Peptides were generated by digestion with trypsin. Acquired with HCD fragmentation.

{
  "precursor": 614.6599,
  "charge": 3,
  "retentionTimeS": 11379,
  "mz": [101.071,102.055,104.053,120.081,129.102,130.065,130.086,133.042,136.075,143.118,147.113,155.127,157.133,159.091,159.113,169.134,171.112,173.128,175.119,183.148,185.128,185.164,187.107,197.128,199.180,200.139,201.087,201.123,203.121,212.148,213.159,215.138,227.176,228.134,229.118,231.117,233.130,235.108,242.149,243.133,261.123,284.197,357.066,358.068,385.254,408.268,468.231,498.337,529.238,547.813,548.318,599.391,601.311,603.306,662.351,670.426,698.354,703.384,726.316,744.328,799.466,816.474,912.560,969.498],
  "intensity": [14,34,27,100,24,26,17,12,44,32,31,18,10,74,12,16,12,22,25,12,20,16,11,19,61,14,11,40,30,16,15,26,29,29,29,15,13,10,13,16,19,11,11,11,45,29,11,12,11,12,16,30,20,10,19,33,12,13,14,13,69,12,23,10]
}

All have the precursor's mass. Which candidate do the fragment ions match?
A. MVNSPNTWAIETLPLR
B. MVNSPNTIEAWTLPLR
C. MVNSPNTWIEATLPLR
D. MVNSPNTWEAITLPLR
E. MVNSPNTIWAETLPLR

Chosen: C (MVNSPNTWIEATLPLR).

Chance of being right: 99%
Assignments:
ion	m/z
imm. W	159.091
y7	799.466
y3	385.254
imm. E	102.055
y6	670.426
y5	599.391
a2	203.121
imm. M	104.053
y1	175.119
y8	912.560
b2	231.117
b7-H2O	726.316
b7	744.328
y4	498.337
b5	529.238